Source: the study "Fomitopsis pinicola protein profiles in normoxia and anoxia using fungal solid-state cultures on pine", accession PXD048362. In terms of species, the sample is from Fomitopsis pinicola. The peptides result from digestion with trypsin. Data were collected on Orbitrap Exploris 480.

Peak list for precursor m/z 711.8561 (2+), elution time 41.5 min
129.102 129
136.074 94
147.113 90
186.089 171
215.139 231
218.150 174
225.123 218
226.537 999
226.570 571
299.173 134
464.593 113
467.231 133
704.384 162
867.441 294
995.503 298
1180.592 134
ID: ELGQGAYGC[Carbamidomethyl]VVAAK
Estimated confidence: strong, 90%
Other contenders: none close
PTMs: carbamidomethylation on C9; Intensity explained: 57%; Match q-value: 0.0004; Measured neutral mass: 1421.698 Da; Order not shown by the fragments: E1-L2, G3-Q4, G5-A6, G8-A12
Assignments: 129.102 y1-H2O, 136.074 imm. Y, 147.113 y1, 186.089 int GQ, 215.139 a2, 218.150 y2, 225.123 b2-H2O, 299.173 int LGQ, 467.231 b5-H2O, 704.384 y7, 867.441 y8, 995.503 y10, 1180.592 y12